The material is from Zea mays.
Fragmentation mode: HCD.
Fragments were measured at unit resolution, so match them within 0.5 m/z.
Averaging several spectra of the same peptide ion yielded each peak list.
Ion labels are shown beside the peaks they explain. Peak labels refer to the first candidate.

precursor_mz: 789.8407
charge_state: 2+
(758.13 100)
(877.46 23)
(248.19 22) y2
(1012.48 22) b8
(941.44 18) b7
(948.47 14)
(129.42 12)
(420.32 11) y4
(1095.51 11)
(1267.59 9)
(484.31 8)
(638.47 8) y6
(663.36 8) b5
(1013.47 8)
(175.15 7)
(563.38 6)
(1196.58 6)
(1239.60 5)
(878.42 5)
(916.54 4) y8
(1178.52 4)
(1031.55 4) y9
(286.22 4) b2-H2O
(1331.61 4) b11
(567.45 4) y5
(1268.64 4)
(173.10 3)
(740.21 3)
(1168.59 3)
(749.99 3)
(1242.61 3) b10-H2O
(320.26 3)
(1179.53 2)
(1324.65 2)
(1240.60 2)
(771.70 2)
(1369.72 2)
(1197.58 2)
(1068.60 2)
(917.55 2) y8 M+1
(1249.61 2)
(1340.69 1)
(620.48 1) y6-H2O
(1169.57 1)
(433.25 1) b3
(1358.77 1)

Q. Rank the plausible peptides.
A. RM[Oxidation]EDDYDAFTATK
Confidence: 99%

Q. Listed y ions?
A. y2, y4, y5, y6, y8 and y9.

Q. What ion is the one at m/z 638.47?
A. The m/z 638.47 peak is y6, meaning the last 6 residues (AFTATK), charge 1+.

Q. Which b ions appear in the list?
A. b3, b5, b7, b8 and b11.